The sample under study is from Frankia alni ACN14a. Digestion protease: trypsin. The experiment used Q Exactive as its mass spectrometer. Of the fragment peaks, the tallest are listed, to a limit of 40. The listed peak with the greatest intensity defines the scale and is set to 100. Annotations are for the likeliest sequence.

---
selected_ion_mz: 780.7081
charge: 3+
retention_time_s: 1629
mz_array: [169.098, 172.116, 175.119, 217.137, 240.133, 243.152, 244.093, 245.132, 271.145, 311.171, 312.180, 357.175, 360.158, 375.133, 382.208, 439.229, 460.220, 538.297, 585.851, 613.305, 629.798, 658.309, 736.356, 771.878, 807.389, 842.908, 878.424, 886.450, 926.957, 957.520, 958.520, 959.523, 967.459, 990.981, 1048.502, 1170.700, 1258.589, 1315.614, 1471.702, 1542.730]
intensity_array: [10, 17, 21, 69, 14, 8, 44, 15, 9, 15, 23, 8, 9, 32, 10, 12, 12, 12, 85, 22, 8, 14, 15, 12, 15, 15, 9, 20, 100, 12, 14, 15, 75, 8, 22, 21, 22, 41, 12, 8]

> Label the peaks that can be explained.
175.119: y1+ | 312.180: y2+ | 613.305: y5+ | 967.459: y9+ | 1258.589: y12+ | 629.798: y12++ | 1315.614: y13+ | 658.309: y13++ | 1471.702: y15+ | 736.356: y15++ | 1542.730: y16+ | 771.878: y16++ | 807.389: y17++ | 842.908: y18++ | 878.424: y19++ | 926.957: y20++ | 990.981: y22++ | 1048.502: y23++ | 245.132: b2+ | 360.158: b3+ | 217.137: a2+ | 169.098: int(AP) | 240.133: int(APA) | 244.093: int(DGA) | 311.171: int(APAA) | 357.175: int(IDGA) | 382.208: int(PAAAA) | 439.229: int(PAAAAG)

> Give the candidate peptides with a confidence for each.
MIDGAPAAAAGVGPGHPAADTAEHR
Confidence: 99%
Alternative assignments: none found

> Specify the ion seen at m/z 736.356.
m/z 736.356 is y15++: the last 15 residues (GVGPGHPAADTAEHR), charge 2+.

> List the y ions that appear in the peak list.
y1, y2, y5, y9, y12, y13, y15, y16, y17, y18, y19, y20, y22 and y23.

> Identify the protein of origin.
ANTAR domain-containing protein (FRAAL6040, Q0RD10), residues 81 to 105.